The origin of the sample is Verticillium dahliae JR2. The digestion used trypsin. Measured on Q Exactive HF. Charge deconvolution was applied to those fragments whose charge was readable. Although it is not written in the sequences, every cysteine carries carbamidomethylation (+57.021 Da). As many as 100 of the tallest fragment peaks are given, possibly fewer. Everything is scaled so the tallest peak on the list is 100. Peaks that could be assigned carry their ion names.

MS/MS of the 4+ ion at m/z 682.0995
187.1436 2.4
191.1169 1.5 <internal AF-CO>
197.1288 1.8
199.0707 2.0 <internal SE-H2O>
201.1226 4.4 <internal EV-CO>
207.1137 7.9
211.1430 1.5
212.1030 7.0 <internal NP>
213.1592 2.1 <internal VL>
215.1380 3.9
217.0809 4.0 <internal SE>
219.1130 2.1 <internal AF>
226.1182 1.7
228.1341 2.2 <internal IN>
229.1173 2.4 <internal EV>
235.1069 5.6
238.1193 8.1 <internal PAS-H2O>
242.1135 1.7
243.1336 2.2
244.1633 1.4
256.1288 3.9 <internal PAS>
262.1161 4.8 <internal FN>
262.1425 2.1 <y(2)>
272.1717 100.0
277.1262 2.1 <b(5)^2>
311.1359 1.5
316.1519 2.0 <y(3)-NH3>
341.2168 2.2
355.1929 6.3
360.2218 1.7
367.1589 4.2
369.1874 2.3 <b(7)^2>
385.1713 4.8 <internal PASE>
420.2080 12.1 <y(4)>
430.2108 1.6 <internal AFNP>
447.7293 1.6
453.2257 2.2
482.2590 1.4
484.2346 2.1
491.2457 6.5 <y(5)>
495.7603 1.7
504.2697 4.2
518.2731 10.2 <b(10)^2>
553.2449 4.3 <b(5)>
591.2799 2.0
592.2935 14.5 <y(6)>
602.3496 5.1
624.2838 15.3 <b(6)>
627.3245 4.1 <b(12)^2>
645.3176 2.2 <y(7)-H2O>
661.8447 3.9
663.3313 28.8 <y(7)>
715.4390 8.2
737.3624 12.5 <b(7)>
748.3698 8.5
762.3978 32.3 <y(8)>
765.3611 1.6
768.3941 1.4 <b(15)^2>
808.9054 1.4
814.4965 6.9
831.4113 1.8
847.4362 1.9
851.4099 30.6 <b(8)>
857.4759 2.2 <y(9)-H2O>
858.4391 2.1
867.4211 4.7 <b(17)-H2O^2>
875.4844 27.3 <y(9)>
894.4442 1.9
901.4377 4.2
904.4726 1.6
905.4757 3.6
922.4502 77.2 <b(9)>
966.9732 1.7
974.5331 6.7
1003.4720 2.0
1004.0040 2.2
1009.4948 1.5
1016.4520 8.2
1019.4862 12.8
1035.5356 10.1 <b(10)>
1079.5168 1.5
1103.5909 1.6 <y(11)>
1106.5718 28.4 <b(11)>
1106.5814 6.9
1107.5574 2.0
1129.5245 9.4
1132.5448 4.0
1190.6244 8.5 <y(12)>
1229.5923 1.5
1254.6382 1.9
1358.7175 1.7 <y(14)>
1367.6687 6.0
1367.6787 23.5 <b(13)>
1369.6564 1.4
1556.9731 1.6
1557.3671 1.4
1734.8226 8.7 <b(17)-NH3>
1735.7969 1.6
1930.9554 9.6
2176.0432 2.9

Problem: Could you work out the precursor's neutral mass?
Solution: Computed: 2724.369 Da. Method: (m/z − 1.00728) × 4.

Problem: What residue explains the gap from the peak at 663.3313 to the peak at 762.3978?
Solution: The residue matching the gap of 99.0665 is valine (V), residue mass 99.0684.

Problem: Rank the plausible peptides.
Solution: RGHSDAINALAFNPASEVLVATASADK [high, 99%]

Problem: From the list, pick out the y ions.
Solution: y2, y4, y5, y6, y7, y8, y9, y11, y12 and y14.

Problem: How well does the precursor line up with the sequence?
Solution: The computed m/z is 682.1031; the error is therefore -5.2 ppm.

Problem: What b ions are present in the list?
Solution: b5, b6, b7, b8, b9, b10, b11, b12, b13 and b15.